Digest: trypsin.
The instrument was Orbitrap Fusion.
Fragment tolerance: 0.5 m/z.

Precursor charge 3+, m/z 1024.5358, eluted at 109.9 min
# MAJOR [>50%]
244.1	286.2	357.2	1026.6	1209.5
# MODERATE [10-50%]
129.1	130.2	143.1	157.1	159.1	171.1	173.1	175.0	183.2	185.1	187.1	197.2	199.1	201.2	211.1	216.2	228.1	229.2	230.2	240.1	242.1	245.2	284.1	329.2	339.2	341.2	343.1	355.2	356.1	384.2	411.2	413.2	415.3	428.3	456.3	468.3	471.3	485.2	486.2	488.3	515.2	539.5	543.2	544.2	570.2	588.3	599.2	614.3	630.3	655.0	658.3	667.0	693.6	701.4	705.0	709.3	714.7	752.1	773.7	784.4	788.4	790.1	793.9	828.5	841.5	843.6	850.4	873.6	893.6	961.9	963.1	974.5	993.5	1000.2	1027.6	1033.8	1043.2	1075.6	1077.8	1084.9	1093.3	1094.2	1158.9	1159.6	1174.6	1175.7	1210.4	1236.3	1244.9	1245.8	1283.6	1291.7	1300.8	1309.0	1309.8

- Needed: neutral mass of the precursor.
  3070.586 Da, where the mass equals 3 times (m/z − 1.00728).

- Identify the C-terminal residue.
  Arginine, R.

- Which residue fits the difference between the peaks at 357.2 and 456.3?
  A residue mass of 99.1, that of valine (V), matches the observed gap of 99.1.

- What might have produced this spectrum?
    LDGAVQATMTVTVEIDGSEKPAAVAESIIR [99%]

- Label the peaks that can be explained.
  157.1 → y1-H2O
175.0 → y1
201.2 → a2 or y3 2+
211.1 → b2-H2O
286.2 → b3
339.2 → b4-H2O
357.2 → b4
456.3 → b5
471.3 → y4-NH3
488.3 → y4
828.5 → y16 2+
841.5 → y8-NH3
993.5 → y19 2+
1026.6 → y10
1027.6 → y10 isotope
1093.3 → y21 2+
1158.9 → y22 2+
1209.5 → y23 2+
1244.9 → y24 2+
1283.6 → y12 or b26-H2O 2+
1309.0 → y25 2+

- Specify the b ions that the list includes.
  b3, b4 and b5.

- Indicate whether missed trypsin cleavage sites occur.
  The peptide contains none.